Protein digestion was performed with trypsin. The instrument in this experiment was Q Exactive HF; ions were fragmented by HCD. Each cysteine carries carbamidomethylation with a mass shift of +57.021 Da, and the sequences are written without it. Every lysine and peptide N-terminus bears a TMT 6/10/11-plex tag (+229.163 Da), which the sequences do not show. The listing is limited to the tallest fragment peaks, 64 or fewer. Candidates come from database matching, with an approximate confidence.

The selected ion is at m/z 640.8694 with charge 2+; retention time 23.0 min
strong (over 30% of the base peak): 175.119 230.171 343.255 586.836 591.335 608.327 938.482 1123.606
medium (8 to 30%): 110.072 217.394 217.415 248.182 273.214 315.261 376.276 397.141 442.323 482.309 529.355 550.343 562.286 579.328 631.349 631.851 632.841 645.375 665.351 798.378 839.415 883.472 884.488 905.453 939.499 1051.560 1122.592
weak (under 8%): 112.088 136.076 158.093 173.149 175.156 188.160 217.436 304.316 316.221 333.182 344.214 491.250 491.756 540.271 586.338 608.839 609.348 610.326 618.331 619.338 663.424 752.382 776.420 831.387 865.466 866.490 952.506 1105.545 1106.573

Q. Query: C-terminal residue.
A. Lysine, i.e. K.

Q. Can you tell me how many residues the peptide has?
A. The peptide has 7 residues.

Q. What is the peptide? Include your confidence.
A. IVSSCEK
Reliability: 99%

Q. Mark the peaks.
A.
230.171 cleaved tag
343.255 b1
938.482 y6
376.276 y1
839.415 y5
442.323 b2
315.261 a1
665.351 y3
529.355 b3
905.453 b6
752.382 y4
776.420 b5